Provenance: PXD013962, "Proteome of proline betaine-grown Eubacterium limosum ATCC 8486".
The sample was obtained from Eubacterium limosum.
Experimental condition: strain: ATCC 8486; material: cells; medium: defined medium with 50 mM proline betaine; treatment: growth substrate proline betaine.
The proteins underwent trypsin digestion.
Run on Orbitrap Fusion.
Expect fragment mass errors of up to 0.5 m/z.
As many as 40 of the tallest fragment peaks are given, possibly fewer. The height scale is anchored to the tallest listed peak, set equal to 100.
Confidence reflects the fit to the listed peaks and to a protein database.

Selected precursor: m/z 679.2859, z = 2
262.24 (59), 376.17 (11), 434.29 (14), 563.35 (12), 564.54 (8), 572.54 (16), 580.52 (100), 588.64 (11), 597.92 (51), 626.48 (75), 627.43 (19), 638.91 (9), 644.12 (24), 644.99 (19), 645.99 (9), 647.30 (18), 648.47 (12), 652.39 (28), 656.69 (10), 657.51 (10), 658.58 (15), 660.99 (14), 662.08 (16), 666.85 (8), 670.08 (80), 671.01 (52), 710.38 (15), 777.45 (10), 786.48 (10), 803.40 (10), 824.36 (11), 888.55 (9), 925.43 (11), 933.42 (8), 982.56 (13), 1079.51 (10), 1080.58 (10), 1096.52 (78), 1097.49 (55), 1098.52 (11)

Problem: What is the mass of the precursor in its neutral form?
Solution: Multiplying (m/z − 1.00728) by 2 gives a neutral mass of 1356.557 Da.

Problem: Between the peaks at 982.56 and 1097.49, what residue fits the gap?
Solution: Observed difference: 114.93. Matching residue: aspartate (D). Residue mass: 115.03.

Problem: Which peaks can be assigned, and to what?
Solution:
262.24 y2 +SR
434.29 y4 +GD
563.35 y5 +E
710.38 y6 +F
824.36 y7 +N
925.43 y8 +T
982.56 y9 +G
1097.49 y10 +D
597.92 y11²⁺ +P
376.17 b3 +YPD
1096.52 b10
777.45 b7-H2O
1079.51 b10-NH3 or y10-H2O
670.08 precursor-H2O²⁺
1098.52 y10+i

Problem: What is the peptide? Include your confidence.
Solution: YPDGTNFEGDSR
Estimated confidence: 0.99
Runners-up: none close

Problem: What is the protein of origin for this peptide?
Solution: Glutamine synthetase (glnA, A0AAC9QT36), residues 99 to 110 (not unique: other genes encoding it, 1).

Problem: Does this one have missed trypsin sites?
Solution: None were missed.